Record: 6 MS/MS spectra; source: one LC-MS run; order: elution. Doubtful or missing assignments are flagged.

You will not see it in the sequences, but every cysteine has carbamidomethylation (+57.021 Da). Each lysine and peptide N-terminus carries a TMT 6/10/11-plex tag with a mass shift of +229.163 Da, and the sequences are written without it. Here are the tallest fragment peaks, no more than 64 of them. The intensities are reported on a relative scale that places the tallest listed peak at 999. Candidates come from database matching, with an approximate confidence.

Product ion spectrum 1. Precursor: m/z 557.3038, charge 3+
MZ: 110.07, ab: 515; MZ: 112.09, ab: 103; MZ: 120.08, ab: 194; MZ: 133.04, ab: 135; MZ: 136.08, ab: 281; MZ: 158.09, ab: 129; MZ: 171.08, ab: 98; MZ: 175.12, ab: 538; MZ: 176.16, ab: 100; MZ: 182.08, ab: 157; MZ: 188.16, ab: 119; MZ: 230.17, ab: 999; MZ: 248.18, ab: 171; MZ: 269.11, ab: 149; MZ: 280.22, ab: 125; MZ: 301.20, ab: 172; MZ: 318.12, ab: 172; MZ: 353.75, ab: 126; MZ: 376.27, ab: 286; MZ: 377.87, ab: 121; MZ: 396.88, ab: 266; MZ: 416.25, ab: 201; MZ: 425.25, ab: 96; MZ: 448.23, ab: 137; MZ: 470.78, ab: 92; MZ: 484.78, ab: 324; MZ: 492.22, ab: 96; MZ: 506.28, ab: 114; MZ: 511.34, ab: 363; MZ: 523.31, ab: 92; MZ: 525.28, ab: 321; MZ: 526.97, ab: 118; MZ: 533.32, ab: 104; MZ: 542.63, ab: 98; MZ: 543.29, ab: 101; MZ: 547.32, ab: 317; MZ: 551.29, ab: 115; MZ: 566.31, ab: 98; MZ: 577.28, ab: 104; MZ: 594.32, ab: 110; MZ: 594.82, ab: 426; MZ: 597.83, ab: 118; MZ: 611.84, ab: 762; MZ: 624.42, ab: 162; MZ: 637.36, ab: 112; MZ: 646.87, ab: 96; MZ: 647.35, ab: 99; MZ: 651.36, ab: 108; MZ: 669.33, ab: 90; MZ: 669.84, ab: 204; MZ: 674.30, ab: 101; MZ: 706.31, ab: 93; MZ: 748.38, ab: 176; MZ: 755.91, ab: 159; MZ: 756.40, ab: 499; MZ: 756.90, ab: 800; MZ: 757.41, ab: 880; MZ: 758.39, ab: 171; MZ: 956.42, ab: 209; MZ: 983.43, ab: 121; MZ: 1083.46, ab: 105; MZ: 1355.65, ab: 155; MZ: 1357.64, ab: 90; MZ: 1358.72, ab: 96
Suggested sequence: KFTEEEICR - 80%; else other - 20%
Peak labels:
MZ: 110.07, ab: 515, ion: ?; MZ: 112.09, ab: 103, ion: immonium R-NH3; MZ: 120.08, ab: 194, ion: immonium F; MZ: 133.04, ab: 135, ion: immonium C(cam); MZ: 136.08, ab: 281, ion: ?; MZ: 158.09, ab: 129, ion: y1-NH3; MZ: 171.08, ab: 98, ion: ?; MZ: 175.12, ab: 538, ion: y1; MZ: 176.16, ab: 100, ion: ?; MZ: 182.08, ab: 157, ion: ?; MZ: 188.16, ab: 119, ion: ?; MZ: 230.17, ab: 999, ion: intact tag; MZ: 248.18, ab: 171, ion: ?; MZ: 269.11, ab: 149, ion: ?; MZ: 280.22, ab: 125, ion: ?; MZ: 301.20, ab: 172, ion: ?; MZ: 318.12, ab: 172, ion: y2-NH3; MZ: 353.75, ab: 126, ion: ?; MZ: 376.27, ab: 286, ion: ?; MZ: 377.87, ab: 121, ion: ?; MZ: 396.88, ab: 266, ion: ?; MZ: 416.25, ab: 201, ion: ?; MZ: 425.25, ab: 96, ion: ?; MZ: 448.23, ab: 137, ion: y3; MZ: 470.78, ab: 92, ion: ?; MZ: 484.78, ab: 324, ion: ?; MZ: 492.22, ab: 96, ion: ?; MZ: 506.28, ab: 114, ion: ?; MZ: 511.34, ab: 363, ion: ?; MZ: 523.31, ab: 92, ion: ?; MZ: 525.28, ab: 321, ion: ?; MZ: 526.97, ab: 118, ion: ?; MZ: 533.32, ab: 104, ion: ?; MZ: 542.63, ab: 98, ion: ?; MZ: 543.29, ab: 101, ion: ?; MZ: 547.32, ab: 317, ion: b5^2+; MZ: 551.29, ab: 115, ion: parent-H2O^3+; MZ: 566.31, ab: 98, ion: ?; MZ: 577.28, ab: 104, ion: y4; MZ: 594.32, ab: 110, ion: ?; MZ: 594.82, ab: 426, ion: ?; MZ: 597.83, ab: 118, ion: ?; MZ: 611.84, ab: 762, ion: b6^2+; MZ: 624.42, ab: 162, ion: ?; MZ: 637.36, ab: 112, ion: ?; MZ: 646.87, ab: 96, ion: ?; MZ: 647.35, ab: 99, ion: ?; MZ: 651.36, ab: 108, ion: ?; MZ: 669.33, ab: 90, ion: ?; MZ: 669.84, ab: 204, ion: ?; MZ: 674.30, ab: 101, ion: ?; MZ: 706.31, ab: 93, ion: y5; MZ: 748.38, ab: 176, ion: ?; MZ: 755.91, ab: 159, ion: ?; MZ: 756.40, ab: 499, ion: ?; MZ: 756.90, ab: 800, ion: ?; MZ: 757.41, ab: 880, ion: ?; MZ: 758.39, ab: 171, ion: ?; MZ: 956.42, ab: 209, ion: ?; MZ: 983.43, ab: 121, ion: ?; MZ: 1083.46, ab: 105, ion: y8; MZ: 1355.65, ab: 155, ion: ?; MZ: 1357.64, ab: 90, ion: ?; MZ: 1358.72, ab: 96, ion: ?

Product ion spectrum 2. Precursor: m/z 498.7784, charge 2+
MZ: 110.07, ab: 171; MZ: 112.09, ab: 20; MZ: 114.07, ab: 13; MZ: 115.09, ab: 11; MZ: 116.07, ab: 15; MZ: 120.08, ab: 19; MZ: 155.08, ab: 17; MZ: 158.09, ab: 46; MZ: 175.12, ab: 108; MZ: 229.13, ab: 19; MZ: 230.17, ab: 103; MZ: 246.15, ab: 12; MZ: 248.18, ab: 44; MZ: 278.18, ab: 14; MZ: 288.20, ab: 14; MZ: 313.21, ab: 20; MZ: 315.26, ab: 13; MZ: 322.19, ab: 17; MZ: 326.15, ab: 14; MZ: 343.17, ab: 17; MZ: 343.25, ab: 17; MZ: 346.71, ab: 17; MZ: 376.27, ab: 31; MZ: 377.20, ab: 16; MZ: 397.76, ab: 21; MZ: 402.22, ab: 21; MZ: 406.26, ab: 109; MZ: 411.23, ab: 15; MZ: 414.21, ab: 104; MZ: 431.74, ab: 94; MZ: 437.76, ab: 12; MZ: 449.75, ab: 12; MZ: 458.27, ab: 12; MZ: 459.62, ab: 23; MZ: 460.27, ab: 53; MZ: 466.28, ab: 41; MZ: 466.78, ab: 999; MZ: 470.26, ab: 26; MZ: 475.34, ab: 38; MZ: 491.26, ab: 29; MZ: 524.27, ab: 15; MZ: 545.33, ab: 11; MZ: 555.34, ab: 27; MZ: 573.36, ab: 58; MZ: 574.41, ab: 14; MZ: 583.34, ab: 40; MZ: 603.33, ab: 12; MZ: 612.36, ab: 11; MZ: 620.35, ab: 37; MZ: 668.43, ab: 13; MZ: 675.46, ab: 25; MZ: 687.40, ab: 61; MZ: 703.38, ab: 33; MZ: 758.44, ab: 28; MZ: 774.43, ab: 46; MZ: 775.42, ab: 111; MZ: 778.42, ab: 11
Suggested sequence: no confident match

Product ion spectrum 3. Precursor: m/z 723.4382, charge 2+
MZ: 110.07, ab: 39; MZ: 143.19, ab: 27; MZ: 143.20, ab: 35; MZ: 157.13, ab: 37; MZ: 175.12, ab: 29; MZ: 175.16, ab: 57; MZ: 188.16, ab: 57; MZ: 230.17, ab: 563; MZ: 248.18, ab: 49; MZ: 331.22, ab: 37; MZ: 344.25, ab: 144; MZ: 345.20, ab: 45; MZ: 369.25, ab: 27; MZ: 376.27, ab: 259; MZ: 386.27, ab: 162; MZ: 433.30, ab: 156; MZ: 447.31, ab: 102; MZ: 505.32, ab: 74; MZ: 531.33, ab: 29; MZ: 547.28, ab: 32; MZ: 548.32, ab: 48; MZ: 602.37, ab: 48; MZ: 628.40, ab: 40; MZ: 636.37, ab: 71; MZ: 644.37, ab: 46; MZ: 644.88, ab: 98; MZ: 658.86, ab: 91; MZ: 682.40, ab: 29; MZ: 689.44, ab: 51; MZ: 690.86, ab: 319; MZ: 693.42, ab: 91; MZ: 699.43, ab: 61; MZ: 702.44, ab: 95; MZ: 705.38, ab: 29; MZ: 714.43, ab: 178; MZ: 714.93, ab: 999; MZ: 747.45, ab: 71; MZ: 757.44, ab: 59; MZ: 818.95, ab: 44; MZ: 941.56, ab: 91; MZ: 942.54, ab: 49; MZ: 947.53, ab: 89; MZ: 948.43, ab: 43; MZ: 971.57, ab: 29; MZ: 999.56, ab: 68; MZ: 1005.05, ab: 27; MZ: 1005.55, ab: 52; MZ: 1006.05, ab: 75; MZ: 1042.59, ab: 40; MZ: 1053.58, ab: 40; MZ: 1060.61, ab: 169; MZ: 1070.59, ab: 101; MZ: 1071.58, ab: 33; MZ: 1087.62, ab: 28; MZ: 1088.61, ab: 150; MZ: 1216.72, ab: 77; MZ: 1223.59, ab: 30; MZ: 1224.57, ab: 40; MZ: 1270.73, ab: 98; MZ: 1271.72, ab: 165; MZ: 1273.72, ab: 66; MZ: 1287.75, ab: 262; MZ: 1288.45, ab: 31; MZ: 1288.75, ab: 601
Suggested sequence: RLEELEAK - 70%; else other - 30%
Peak labels:
MZ: 110.07, ab: 39, ion: ?; MZ: 143.19, ab: 27, ion: ?; MZ: 143.20, ab: 35, ion: ?; MZ: 157.13, ab: 37, ion: ?; MZ: 175.12, ab: 29, ion: ?; MZ: 175.16, ab: 57, ion: ?; MZ: 188.16, ab: 57, ion: ?; MZ: 230.17, ab: 563, ion: intact tag; MZ: 248.18, ab: 49, ion: ?; MZ: 331.22, ab: 37, ion: ?; MZ: 344.25, ab: 144, ion: ?; MZ: 345.20, ab: 45, ion: ?; MZ: 369.25, ab: 27, ion: ?; MZ: 376.27, ab: 259, ion: y1; MZ: 386.27, ab: 162, ion: b1; MZ: 433.30, ab: 156, ion: ?; MZ: 447.31, ab: 102, ion: y2; MZ: 505.32, ab: 74, ion: ?; MZ: 531.33, ab: 29, ion: ?; MZ: 547.28, ab: 32, ion: ?; MZ: 548.32, ab: 48, ion: ?; MZ: 602.37, ab: 48, ion: ?; MZ: 628.40, ab: 40, ion: b3; MZ: 636.37, ab: 71, ion: ?; MZ: 644.37, ab: 46, ion: ?; MZ: 644.88, ab: 98, ion: ?; MZ: 658.86, ab: 91, ion: ?; MZ: 682.40, ab: 29, ion: ?; MZ: 689.44, ab: 51, ion: y4; MZ: 690.86, ab: 319, ion: ?; MZ: 693.42, ab: 91, ion: ?; MZ: 699.43, ab: 61, ion: ?; MZ: 702.44, ab: 95, ion: ?; MZ: 705.38, ab: 29, ion: ?; MZ: 714.43, ab: 178, ion: parent-H2O^2+; MZ: 714.93, ab: 999, ion: parent-NH3^2+; MZ: 747.45, ab: 71, ion: ?; MZ: 757.44, ab: 59, ion: b4; MZ: 818.95, ab: 44, ion: ?; MZ: 941.56, ab: 91, ion: ?; MZ: 942.54, ab: 49, ion: ?; MZ: 947.53, ab: 89, ion: y6; MZ: 948.43, ab: 43, ion: ?; MZ: 971.57, ab: 29, ion: a6; MZ: 999.56, ab: 68, ion: b6; MZ: 1005.05, ab: 27, ion: ?; MZ: 1005.55, ab: 52, ion: ?; MZ: 1006.05, ab: 75, ion: ?; MZ: 1042.59, ab: 40, ion: y7-H2O; MZ: 1053.58, ab: 40, ion: b7-NH3; MZ: 1060.61, ab: 169, ion: y7; MZ: 1070.59, ab: 101, ion: b7; MZ: 1071.58, ab: 33, ion: ?; MZ: 1087.62, ab: 28, ion: ?; MZ: 1088.61, ab: 150, ion: ?; MZ: 1216.72, ab: 77, ion: ?; MZ: 1223.59, ab: 30, ion: ?; MZ: 1224.57, ab: 40, ion: ?; MZ: 1270.73, ab: 98, ion: ?; MZ: 1271.72, ab: 165, ion: ?; MZ: 1273.72, ab: 66, ion: ?; MZ: 1287.75, ab: 262, ion: ?; MZ: 1288.45, ab: 31, ion: ?; MZ: 1288.75, ab: 601, ion: ?

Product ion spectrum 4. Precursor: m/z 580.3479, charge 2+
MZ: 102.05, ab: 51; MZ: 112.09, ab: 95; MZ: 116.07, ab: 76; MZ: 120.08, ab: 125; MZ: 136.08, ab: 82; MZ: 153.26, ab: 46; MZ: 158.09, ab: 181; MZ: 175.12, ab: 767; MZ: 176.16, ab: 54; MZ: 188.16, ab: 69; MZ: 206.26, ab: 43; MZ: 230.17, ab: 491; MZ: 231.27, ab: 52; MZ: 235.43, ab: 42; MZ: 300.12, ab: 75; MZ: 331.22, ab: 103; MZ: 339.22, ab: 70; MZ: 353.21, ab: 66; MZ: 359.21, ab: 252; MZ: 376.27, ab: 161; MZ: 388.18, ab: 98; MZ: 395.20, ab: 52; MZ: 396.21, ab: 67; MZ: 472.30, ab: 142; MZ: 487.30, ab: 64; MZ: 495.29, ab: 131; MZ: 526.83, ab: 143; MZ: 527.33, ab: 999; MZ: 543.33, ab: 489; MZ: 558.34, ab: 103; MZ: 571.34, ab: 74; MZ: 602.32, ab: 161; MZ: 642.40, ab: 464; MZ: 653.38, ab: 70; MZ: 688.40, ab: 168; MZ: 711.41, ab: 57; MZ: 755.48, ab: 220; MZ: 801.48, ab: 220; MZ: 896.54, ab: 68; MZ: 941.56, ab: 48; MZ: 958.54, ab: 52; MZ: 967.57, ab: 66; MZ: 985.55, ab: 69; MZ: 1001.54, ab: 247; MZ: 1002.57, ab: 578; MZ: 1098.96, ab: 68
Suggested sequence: EIAVLTER - 90%
Matched intensity: 50%; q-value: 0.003; Species: Gallus gallus
Peak labels:
MZ: 102.05, ab: 51, ion: immonium E; MZ: 112.09, ab: 95, ion: immonium R-NH3; MZ: 116.07, ab: 76, ion: ?; MZ: 120.08, ab: 125, ion: ?; MZ: 136.08, ab: 82, ion: ?; MZ: 153.26, ab: 46, ion: ?; MZ: 158.09, ab: 181, ion: y1-NH3; MZ: 175.12, ab: 767, ion: y1; MZ: 176.16, ab: 54, ion: ?; MZ: 188.16, ab: 69, ion: ?; MZ: 206.26, ab: 43, ion: ?; MZ: 230.17, ab: 491, ion: intact tag; MZ: 231.27, ab: 52, ion: ?; MZ: 235.43, ab: 42, ion: ?; MZ: 300.12, ab: 75, ion: ?; MZ: 331.22, ab: 103, ion: a1; MZ: 339.22, ab: 70, ion: ?; MZ: 353.21, ab: 66, ion: ?; MZ: 359.21, ab: 252, ion: b1; MZ: 376.27, ab: 161, ion: ?; MZ: 388.18, ab: 98, ion: y3-NH3; MZ: 395.20, ab: 52, ion: ?; MZ: 396.21, ab: 67, ion: ?; MZ: 472.30, ab: 142, ion: b2; MZ: 487.30, ab: 64, ion: ?; MZ: 495.29, ab: 131, ion: ?; MZ: 526.83, ab: 143, ion: ?; MZ: 527.33, ab: 999, ion: ?; MZ: 543.33, ab: 489, ion: b3; MZ: 558.34, ab: 103, ion: ?; MZ: 571.34, ab: 74, ion: parent-H2O^2+; MZ: 602.32, ab: 161, ion: ?; MZ: 642.40, ab: 464, ion: b4; MZ: 653.38, ab: 70, ion: ?; MZ: 688.40, ab: 168, ion: y6; MZ: 711.41, ab: 57, ion: ?; MZ: 755.48, ab: 220, ion: b5; MZ: 801.48, ab: 220, ion: y7; MZ: 896.54, ab: 68, ion: ?; MZ: 941.56, ab: 48, ion: ?; MZ: 958.54, ab: 52, ion: ?; MZ: 967.57, ab: 66, ion: b7-H2O; MZ: 985.55, ab: 69, ion: ?; MZ: 1001.54, ab: 247, ion: ?; MZ: 1002.57, ab: 578, ion: ?; MZ: 1098.96, ab: 68, ion: ?

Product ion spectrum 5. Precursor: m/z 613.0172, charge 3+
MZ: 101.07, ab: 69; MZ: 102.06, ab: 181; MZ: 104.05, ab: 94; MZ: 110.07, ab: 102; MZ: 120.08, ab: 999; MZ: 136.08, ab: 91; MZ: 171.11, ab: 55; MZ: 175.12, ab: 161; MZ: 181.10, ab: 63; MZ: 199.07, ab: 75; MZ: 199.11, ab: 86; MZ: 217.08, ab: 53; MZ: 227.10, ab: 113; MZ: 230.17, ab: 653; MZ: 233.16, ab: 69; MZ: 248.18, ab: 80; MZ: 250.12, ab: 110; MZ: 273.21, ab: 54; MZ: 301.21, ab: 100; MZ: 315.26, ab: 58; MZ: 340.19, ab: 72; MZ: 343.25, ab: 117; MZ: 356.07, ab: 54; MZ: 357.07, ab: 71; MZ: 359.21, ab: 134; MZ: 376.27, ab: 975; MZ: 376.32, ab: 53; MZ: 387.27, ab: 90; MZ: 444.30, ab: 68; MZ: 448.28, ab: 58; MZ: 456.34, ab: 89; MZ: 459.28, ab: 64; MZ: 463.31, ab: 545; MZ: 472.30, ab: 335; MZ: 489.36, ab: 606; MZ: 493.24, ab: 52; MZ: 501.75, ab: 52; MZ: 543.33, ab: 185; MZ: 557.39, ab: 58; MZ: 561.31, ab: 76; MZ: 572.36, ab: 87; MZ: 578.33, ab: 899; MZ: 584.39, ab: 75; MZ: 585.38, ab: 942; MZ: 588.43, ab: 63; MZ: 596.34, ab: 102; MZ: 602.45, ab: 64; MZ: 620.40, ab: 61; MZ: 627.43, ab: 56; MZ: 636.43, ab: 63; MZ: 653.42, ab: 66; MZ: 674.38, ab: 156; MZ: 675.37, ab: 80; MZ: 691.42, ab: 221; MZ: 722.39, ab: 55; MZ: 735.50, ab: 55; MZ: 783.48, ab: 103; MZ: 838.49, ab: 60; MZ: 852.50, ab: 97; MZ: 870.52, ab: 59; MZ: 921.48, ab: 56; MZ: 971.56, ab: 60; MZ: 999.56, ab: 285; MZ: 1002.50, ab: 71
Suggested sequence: unknown

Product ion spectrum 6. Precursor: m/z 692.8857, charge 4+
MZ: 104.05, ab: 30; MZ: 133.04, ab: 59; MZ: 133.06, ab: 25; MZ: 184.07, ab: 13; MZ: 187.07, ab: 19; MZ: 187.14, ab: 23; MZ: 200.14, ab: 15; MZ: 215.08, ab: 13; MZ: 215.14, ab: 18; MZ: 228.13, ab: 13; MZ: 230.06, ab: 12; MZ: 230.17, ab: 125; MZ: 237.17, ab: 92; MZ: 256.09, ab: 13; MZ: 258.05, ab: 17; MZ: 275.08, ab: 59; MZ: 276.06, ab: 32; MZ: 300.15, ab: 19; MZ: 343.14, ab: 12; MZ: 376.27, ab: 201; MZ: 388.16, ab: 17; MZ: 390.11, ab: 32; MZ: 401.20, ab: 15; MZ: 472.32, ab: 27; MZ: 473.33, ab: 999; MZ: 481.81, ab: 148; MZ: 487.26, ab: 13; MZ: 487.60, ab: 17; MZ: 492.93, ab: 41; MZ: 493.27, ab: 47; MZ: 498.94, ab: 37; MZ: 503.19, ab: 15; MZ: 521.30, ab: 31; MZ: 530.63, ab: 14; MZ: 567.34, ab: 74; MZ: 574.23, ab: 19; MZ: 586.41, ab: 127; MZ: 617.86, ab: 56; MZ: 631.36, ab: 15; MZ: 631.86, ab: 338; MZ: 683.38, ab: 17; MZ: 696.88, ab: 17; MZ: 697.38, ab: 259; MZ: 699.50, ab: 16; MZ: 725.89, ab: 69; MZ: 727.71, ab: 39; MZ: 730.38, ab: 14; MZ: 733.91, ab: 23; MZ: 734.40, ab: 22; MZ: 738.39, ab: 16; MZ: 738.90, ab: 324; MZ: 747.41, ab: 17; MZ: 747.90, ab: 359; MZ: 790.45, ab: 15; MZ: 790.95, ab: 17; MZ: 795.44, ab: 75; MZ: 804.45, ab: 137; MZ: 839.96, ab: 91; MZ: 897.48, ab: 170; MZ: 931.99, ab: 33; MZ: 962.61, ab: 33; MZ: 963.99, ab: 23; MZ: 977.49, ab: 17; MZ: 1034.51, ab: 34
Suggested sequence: no peptide assigned

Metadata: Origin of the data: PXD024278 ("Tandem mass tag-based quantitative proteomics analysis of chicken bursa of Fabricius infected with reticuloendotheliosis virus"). The analysed material came from Gallus gallus. The study examines how reticuloendotheliosis virus infection changes the proteome of the chicken bursa of Fabricius over time. Uninfected control chickens were compared with chickens 7, 14, 21 and 28 days after intraperitoneal infection, three chickens per group, using TMT labelling with all groups pooled in each multiplexed set. Conditions of this sample: strain: specific-pathogen-free chicken; material: bursa of Fabricius; fraction: 8. Proteins were digested with trypsin. Which instrument and fragmentation? Q Exactive Plus and HCD.